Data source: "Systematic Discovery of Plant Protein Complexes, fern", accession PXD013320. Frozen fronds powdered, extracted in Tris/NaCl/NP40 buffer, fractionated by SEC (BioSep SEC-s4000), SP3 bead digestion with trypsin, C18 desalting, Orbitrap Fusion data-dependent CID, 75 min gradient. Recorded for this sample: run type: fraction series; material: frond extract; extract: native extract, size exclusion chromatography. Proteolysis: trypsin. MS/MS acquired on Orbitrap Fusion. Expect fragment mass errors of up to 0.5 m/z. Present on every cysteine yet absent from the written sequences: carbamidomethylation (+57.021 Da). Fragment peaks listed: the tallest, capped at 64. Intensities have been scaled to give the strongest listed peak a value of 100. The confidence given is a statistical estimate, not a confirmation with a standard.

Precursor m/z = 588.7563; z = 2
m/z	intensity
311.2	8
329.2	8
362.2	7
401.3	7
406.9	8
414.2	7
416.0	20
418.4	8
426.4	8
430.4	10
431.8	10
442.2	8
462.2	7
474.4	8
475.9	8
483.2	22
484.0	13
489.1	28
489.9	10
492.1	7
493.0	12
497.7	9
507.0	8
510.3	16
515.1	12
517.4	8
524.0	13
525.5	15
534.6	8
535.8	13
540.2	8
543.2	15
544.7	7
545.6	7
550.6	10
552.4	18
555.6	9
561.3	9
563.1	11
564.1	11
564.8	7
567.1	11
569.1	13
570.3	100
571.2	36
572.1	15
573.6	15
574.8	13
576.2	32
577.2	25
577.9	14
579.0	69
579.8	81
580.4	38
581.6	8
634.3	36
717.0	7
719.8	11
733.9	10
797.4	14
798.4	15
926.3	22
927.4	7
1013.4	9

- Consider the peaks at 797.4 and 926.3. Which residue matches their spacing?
  A difference of 128.9 is observed; it matches glutamate (E), residue mass 129.0.

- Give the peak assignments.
  329.2 [y3-H2O] | 362.2 [b3-H2O] | 462.2 [y4] | 543.2 [b4] | 563.1 [y5] | 579.8 [precursor-H2O++] | 634.3 [y6] | 797.4 [y7] | 926.3 [y8] | 927.4 [y8 13C] | 1013.4 [y9]

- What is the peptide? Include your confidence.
  YSEYATDAEK (very strong, 99%)

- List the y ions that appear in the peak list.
  y4, y5, y6, y7, y8 and y9.

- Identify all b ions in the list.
  b4.